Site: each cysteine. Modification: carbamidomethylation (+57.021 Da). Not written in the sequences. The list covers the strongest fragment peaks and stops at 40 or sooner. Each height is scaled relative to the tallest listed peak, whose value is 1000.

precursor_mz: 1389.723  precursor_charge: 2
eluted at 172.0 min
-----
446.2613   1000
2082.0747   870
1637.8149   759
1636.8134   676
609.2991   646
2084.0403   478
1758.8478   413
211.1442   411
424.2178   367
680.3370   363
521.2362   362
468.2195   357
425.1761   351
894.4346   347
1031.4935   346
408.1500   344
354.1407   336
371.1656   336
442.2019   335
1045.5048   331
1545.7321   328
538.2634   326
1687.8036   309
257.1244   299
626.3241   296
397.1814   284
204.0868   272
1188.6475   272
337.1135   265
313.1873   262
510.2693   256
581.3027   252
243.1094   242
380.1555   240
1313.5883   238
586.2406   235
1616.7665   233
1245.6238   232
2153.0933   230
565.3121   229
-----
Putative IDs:
  ANQGALAAPLIAAAGQDLTHWFDPTTK (85%)
Modifications: none
Theoretical neutral mass: 2777.4137 Da
Bond coverage: 12 of 26
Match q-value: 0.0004
Species: Chlamydomonas reinhardtii
Ion assignments: [(446.2613, "y4"), (2082.0747, "y19"), (609.2991, "b7-NH3"), (1758.8478, "y16"), (211.1442, "internal-PL"), (680.3370, "b8-NH3"), (425.1761, "b5-NH3"), (894.4346, "y7"), (1031.4935, "y8"), (354.1407, "b4-NH3"), (371.1656, "b4"), (442.2019, "b5"), (1545.7321, "y13"), (538.2634, "b6-NH3"), (1687.8036, "y15"), (257.1244, "internal-QGA"), (626.3241, "b7"), (313.1873, "internal-GALA"), (243.1094, "internal-NQ"), (586.2406, "internal-HWFD"), (1616.7665, "y14"), (1245.6238, "y10"), (2153.0933, "y20")]

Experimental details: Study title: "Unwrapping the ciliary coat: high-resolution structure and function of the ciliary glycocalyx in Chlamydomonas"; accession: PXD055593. The sample material stems from Chlamydomonas reinhardtii. The sample: strain: M32; genotype: wild type; material: isolated cilia. The protease here was trypsin. Instrument: Q Exactive HF, HCD.